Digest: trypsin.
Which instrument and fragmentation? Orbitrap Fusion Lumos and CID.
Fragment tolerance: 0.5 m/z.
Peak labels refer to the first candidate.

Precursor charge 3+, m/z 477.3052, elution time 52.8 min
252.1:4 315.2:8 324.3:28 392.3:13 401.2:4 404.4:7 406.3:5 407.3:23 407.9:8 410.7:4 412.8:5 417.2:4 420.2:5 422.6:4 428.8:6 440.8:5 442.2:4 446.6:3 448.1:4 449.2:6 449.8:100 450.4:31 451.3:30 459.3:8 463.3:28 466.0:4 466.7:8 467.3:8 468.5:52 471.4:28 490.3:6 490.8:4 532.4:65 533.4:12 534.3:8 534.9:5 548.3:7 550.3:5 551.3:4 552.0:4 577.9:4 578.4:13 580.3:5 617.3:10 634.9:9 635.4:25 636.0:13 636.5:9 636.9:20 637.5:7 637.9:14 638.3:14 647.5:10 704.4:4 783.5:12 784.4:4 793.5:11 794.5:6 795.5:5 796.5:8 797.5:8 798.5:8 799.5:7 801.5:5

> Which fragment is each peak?
y3^2 324.3, b5^2 392.3, y5^2 401.2, b1 404.4, y6^2 449.8, precursor-18^3 471.4, b2 532.4, b2+i 533.4, y2 550.3, y3 647.5, y4 704.4, b5 783.5, b5+i 784.4, y5 801.5

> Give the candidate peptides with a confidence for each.
[+304.2071]-VQPPGPVK[+304.2071] 0.99